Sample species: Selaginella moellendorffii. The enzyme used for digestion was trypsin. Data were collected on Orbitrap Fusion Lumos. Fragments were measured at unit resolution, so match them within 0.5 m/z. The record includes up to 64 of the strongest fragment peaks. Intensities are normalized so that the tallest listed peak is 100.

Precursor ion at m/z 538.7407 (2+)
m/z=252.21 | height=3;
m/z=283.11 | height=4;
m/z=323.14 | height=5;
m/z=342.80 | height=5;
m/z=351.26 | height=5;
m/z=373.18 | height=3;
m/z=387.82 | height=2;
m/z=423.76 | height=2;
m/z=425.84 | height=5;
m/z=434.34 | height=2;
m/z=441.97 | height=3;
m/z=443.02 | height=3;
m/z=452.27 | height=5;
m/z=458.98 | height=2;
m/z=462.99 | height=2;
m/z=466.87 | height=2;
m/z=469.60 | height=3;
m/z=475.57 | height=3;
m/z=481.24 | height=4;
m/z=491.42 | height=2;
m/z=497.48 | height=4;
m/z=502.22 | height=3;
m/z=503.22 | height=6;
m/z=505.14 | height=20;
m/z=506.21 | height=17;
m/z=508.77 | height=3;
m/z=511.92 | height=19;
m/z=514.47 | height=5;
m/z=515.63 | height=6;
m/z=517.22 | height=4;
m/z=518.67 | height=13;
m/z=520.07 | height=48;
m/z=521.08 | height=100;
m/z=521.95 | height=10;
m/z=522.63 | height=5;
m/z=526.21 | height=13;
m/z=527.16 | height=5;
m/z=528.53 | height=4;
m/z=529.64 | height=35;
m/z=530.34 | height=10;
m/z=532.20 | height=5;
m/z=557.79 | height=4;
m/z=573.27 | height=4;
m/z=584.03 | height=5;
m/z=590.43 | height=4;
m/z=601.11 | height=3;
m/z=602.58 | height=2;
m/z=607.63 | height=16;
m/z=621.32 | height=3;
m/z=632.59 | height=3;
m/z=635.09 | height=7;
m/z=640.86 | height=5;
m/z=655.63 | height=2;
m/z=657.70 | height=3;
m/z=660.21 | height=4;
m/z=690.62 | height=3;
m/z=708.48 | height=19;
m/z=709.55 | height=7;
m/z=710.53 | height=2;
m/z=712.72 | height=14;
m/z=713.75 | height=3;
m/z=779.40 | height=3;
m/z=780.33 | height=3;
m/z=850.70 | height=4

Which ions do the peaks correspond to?
mz,ion
351.26,b4-H2O+
452.27,b5-H2O+
529.64,parent-H2O++
607.63,y5+
708.48,y6+
709.55,y6+ isotope
779.40,y7+

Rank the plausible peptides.
EPAATTEDDK
Match probability: 98%
Runners-up: nothing close

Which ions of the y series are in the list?
y5, y6 and y7.

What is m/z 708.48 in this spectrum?
The ion y6+ accounts for m/z 708.48: the last 6 residues (TTEDDK), charge 1+.

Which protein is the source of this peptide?
Uncharacterized protein (SELMODRAFT_443333, D8S0I6), residues 1870 to 1879.

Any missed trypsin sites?
Zero.